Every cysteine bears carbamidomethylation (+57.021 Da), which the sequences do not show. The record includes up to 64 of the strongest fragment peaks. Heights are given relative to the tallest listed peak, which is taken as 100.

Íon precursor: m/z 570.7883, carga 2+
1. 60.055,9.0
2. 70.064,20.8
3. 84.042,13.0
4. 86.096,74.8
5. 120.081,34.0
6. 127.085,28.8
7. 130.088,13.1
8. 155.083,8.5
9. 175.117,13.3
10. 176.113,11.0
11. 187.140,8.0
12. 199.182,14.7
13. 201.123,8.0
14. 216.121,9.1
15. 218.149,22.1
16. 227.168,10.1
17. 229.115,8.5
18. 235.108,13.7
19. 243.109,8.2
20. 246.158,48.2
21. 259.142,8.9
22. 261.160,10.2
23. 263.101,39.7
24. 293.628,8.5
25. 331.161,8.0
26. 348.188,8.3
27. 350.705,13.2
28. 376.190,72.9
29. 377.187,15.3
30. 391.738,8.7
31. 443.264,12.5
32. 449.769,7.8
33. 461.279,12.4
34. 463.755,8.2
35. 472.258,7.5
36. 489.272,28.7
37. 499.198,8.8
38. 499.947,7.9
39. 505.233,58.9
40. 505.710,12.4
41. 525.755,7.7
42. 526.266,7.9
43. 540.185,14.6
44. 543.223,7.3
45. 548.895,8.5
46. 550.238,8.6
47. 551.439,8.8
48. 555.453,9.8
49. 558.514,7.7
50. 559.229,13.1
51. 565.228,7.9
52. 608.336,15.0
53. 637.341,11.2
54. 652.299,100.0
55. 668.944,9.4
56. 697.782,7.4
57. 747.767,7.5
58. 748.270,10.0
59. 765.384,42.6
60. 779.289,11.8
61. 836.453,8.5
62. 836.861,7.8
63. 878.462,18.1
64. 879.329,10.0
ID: FDLIFGSN(deam)AR [secure]
Modified residues: deamidation on N8; Chemical formula: C52H77N13O16; Bonds covered: 6 of 9; Organism: Haloferax mediterranei; Measured neutral mass: 1139.562 Da
Fragment ions:
- 86.096: L/I immonium
- 120.081: F immonium
- 175.117: y1+
- 201.123: internal DL-CO
- 229.115: internal DL
- 235.108: a2+
- 246.158: y2+
- 261.160: internal IF
- 263.101: b2+
- 348.188: a3+
- 376.190: b3+
- 489.272: b4+
- 505.233: y5+
- 652.299: y6+
- 765.384: y7+
- 878.462: y8+

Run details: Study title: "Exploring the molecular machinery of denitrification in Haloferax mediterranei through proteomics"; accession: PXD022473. The analysed material came from Haloferax mediterranei ATCC 33500. Sample conditions: strain: R-4 (ATCC 33500); material: membrane fraction (detergent micelles); genotype: wild type; treatment: anaerobic with 50 mM nitrate (denitrifying); time: 6 days anaerobic incubation; medium: 20% salt water with 0.5% yeast extract; extract: Triton X-100 solubilised membrane proteins; method: reversed-phase peptide LC, positive ESI QTOF, Auto MS/MS. Digestion enzyme: trypsin. Fragmentation was carried out by CID.